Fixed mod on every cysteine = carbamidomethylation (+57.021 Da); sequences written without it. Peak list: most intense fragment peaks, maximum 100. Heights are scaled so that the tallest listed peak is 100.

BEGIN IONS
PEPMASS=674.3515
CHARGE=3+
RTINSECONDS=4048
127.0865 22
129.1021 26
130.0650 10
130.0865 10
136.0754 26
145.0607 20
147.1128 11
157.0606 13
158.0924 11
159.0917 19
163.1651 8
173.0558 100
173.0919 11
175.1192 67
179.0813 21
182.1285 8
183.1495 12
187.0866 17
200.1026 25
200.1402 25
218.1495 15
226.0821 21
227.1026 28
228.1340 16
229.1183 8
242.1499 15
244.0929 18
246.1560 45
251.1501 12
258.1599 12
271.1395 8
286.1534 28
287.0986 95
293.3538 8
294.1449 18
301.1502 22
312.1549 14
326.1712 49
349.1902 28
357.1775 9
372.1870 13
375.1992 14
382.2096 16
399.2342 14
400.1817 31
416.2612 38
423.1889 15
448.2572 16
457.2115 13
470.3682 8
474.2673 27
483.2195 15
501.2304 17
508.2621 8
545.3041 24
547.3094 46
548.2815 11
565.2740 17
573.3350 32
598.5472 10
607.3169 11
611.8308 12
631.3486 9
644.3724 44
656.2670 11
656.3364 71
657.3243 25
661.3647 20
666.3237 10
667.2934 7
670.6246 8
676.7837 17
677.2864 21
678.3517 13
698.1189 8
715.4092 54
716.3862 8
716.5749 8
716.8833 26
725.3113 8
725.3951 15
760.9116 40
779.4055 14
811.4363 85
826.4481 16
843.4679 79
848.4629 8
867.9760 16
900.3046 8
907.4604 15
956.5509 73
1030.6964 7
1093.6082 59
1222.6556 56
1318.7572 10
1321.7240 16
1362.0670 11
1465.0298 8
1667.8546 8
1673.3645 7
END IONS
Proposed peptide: [Carbamyl]-ENLTAQVEHLQAAVVEAR
ID confidence: 99%
Other contenders: none
Precursor error: -0.5 ppm | Protein's organism: Homo sapiens | Neutral mass: 2020.033 Da
Fragment assignments: 145.0607 (a1), 158.0924 (y1-NH3), 173.0558 (b1), 173.0919 (TA internal), 175.1192 (y1), 200.1026 (AQ internal), 200.1402 (NL-CO internal), 228.1340 (NL internal), 229.1183 (VE internal), 242.1499 (LQ internal), 246.1560 (y2), 251.1501 (HL internal), 271.1395 (QAA internal), 287.0986 (b2), 301.1502 (TAQ internal), 357.1775 (QVE internal), 372.1870 (a3), 375.1992 (y3), 400.1817 (b3), 474.2673 (y4), 483.2195 (b4-H2O), 501.2304 (b4), 547.3094 (y10++), 573.3350 (y5), 611.8308 (y11++), 644.3724 (y6), 661.3647 (y12++), 715.4092 (y7), 716.3862 (y13-H2O++), 716.8833 (y13-NH3++), 725.3951 (y13++), 760.9116 (y14++), 811.4363 (y15++), 826.4481 (y8-NH3), 843.4679 (y8), 867.9760 (y16++), 956.5509 (y9), 1093.6082 (y10), 1222.6556 (y11), 1321.7240 (y12)

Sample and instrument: Origin (species): Homo sapiens. Conditions of this sample: clinical group: histologically normal; time: adult; material: CD4+ T cells; extract: basic reversed-phase peptide fractionation; method: basic reversed-phase fractionation, LTQ Orbitrap Elite; fraction: 08. The digestion used trypsin. How were the ions fragmented? By HCD.